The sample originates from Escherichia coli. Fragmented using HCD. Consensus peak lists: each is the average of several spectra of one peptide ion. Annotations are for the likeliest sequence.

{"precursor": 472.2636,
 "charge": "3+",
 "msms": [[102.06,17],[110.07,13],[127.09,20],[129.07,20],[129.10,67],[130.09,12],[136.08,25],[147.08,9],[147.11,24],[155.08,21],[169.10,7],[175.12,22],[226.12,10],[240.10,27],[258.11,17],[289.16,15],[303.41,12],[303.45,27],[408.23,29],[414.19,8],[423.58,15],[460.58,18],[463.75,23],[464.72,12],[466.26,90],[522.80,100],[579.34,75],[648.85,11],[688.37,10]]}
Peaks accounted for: y(1) at 175.12 | y(2) at 289.16 | y(7)++ at 408.23 | y(9)++ at 522.80 | y(10)++ at 579.34 | b(2) at 258.11 | b(2)-H2O at 240.10 | a(1) at 102.06 | precursor-H2O+++ at 466.26 | internal GA at 129.07
Best candidate: EQITKGARLENR
Match confidence: good
PTMs: none | Molecular formula: C58H103N21O20 | Calculated mass: 1413.7688 Da | Matched intensity: 55% | Bonds covered: 5 of 11 | Stretches of unproven order: E1-Q2, T4-K5, G6-E10